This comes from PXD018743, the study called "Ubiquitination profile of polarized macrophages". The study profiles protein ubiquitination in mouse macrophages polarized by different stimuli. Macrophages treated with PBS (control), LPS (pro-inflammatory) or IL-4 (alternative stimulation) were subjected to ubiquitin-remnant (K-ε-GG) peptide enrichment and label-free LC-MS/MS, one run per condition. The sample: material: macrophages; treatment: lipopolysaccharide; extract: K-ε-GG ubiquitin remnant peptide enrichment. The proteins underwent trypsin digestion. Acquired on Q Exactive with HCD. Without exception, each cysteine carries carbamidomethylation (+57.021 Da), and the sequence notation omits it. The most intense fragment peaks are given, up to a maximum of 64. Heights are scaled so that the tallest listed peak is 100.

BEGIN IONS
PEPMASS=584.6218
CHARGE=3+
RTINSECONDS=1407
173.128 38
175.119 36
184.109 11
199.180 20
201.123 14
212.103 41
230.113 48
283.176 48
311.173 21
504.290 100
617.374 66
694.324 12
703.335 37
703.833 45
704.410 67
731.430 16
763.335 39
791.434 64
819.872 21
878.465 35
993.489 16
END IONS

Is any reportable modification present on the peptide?
Yes, the peptide carries a diglycine remnant of ubiquitin on K15.

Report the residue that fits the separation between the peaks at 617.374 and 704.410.
It works out to 87.036, which fits serine (S) (residue mass 87.032).

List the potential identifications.
  AGTVQSTNDSSSLSK(gg)R: almost certain, 99%

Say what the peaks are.
  173.128 int. TV-28
  175.119 y1
  201.123 int. TV
  212.103 b3-18
  230.113 b3
  311.173 b4-18
  504.290 y3
  617.374 y4
  703.335 y12-18^2+
  703.833 y12-17^2+
  704.410 y5
  791.434 y6
  878.465 y7
  993.489 y8

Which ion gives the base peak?
m/z 504.290 is assigned as y3, that is, the last 3 residues (SKR), charge 1+.

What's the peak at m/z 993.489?
m/z 993.489, ion y8, the last 8 residues (DSSSLSKR), charge 1+.

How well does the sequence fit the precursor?
theoretical_mz=584.6221; error=-0.6 ppm.